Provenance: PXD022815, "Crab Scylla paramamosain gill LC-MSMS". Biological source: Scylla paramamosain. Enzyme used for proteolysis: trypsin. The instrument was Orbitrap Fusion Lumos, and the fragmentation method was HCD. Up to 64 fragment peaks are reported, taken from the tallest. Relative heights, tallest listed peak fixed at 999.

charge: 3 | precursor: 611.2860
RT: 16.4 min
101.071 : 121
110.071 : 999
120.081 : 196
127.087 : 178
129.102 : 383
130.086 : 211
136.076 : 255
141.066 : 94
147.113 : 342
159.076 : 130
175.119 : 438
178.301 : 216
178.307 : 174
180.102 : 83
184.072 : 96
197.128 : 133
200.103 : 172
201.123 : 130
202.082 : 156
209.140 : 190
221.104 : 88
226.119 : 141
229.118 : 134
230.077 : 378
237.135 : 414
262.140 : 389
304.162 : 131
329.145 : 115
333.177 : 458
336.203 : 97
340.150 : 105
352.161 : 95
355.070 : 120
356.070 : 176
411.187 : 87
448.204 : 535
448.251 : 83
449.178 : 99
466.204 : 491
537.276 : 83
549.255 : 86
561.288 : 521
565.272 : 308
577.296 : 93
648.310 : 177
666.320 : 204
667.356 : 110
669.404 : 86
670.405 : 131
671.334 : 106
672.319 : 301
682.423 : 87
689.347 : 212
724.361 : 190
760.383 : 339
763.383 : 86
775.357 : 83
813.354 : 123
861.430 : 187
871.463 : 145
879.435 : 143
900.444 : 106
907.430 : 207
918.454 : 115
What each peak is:
immonium Q 101.071
immonium H 110.071
y1-18 129.102
y1-17 130.086
internal TG-18 141.066
y1 147.113
internal TG 159.076
internal AQ 200.103
internal VT 201.123
a2 202.082
internal VH-28 209.140
internal LD 229.118
b2 230.077
internal VH 237.135
y2 262.140
b3 329.145
y3 333.177
internal VHV 336.203
internal DVH 352.161
y4 448.204
b4-17 449.178
b4 466.204
a5 537.276
y5 561.288
b5 565.272
b6-18 648.310
b6 666.320
y6-18 671.334
y6-17 672.319
y6 689.347
y7 760.383
b7 813.354
y8 861.430
y9-18 900.444
b9-64 907.430
y9 918.454
Candidates:
#1 NDVHVTM(+15.99)TGTAQLDADK - 0.99
Mods: oxidation on M7
Elemental formula: C74H122N22O30S
Error: -3.1 ppm
Explained intensity: 70%
Backbone bonds with an ion: 15 of 16
Neutral mass: 1830.836 Da
Order not fixed by the main ion series: N1-D2